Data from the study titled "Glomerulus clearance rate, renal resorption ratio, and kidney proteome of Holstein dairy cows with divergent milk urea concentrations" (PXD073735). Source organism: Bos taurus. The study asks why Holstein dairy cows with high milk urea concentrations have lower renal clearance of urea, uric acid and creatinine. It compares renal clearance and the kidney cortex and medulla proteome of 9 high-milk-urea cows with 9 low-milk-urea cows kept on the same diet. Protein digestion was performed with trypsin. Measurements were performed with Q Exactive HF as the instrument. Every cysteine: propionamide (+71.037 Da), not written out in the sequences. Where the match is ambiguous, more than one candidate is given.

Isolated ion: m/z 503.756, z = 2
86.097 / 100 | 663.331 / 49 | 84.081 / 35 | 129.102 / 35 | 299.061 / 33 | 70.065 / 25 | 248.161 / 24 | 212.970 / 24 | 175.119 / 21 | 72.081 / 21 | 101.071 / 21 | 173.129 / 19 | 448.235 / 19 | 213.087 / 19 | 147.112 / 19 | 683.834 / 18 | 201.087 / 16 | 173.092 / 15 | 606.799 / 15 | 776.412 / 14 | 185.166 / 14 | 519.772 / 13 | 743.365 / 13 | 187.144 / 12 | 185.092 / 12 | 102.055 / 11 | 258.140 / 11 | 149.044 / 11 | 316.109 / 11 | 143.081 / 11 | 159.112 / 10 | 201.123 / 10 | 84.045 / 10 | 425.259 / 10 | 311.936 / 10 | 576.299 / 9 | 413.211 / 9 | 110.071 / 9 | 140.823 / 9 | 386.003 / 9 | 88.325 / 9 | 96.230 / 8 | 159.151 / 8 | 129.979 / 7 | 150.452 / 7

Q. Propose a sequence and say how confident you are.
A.
1) ETLSQAETK | 0.99

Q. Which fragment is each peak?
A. {"84.045": "immonium E-H2O", "84.081": "immonium K-NH3", "86.097": "immonium L/I", "101.071": "immonium Q", "102.055": "a1", "129.102": "y1-H2O", "147.112": "y1", "213.087": "b2-H2O", "248.161": "y2", "448.235": "y4", "576.299": "y5", "663.331": "y6", "776.412": "y7"}

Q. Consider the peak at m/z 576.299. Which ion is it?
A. Ion: y5. m/z: 576.299. Corresponds to the last 5 residues (QAETK), charge 1+.